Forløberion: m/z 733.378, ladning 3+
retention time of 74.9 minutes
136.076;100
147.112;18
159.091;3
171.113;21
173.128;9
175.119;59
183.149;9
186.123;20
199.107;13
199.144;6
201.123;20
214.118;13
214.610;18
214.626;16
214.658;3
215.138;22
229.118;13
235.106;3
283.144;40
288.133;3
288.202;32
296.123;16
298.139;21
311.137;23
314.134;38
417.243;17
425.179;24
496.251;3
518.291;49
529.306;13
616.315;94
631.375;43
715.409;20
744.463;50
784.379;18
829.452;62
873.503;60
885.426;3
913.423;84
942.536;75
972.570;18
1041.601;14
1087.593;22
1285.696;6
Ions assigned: 175.119 (y1+); 288.202 (y2+); 417.243 (y3+); 518.291 (y4+); 631.375 (y5+); 744.463 (y6+); 873.503 (y7+); 972.570 (y8+); 1087.593 (y9+); 1285.696 (y11+); 784.379 (b8+); 913.423 (b9+); 885.426 (a9+); 296.123 (internal EAP(ox)-H2O); 298.139 (internal AEP); 314.134 (internal EAP(ox))
Likeliest peptide: KAEAEAP(ox)AEPTDVELLTEIR
Match confidence: 65%
Runners-up: anything else 35%
Observed mass: 2197.112 Da

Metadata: Proteins were digested with trypsin. Data acquired on Q Exactive.